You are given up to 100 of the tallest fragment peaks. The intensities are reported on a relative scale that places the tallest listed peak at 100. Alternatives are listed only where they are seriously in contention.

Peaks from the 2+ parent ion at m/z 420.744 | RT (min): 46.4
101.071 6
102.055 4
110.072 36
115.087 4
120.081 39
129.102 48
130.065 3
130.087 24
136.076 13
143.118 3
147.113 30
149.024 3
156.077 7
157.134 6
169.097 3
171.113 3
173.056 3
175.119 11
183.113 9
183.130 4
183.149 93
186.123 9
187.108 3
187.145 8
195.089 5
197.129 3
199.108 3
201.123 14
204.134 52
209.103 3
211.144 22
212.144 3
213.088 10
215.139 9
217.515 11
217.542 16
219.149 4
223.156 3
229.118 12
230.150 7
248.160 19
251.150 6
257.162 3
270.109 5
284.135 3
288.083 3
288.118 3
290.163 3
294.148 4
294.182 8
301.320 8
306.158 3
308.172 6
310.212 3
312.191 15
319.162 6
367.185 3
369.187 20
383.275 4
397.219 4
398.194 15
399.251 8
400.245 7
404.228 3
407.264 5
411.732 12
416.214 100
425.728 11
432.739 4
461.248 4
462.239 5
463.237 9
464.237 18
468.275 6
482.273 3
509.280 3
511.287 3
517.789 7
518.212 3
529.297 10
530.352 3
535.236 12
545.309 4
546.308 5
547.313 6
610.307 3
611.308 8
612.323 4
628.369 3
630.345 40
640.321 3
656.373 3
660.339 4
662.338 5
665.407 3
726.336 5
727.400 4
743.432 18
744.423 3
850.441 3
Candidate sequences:
1) PITLPDGK, 99%
Molecular formula: C38H65N9O12
Bond coverage: 7 of 7
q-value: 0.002
Protein match: Double zinc ribbon and ankyrin repeat-containing protein 1 (Dzank1, Q8C008)
Organism: Mus musculus
Neutral mass: 839.473 Da
Stretches of unproven order: none
Fragment assignments: 129.102 is y1-H2O | 130.087 is y1-NH3 | 147.113 is y1 | 173.056 is int(DG) | 183.149 is a2 | 186.123 is y2-H2O | 187.108 is y2-NH3 | 187.145 is int(IT-CO) | 197.129 is int(IT-H2O) | 204.134 is y2 | 211.144 is b2 | 213.088 is int(PD) | 215.139 is int(IT) | 270.109 is int(PDG) | 294.182 is b3-H2O | 312.191 is b3 | 319.162 is y3 | 407.264 is b4-H2O | 416.214 is y4 | 511.287 is y5-H2O | 529.297 is y5 | 630.345 is y6 | 743.432 is y7

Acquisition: Sampled organism(s): Mus musculus. The sample: strain: C57BL/10J; extract: SDS lysate, MED FASP LysC and trypsin digest. Proteolytic enzyme: trypsin. These are HCD spectra acquired on Q Exactive HF.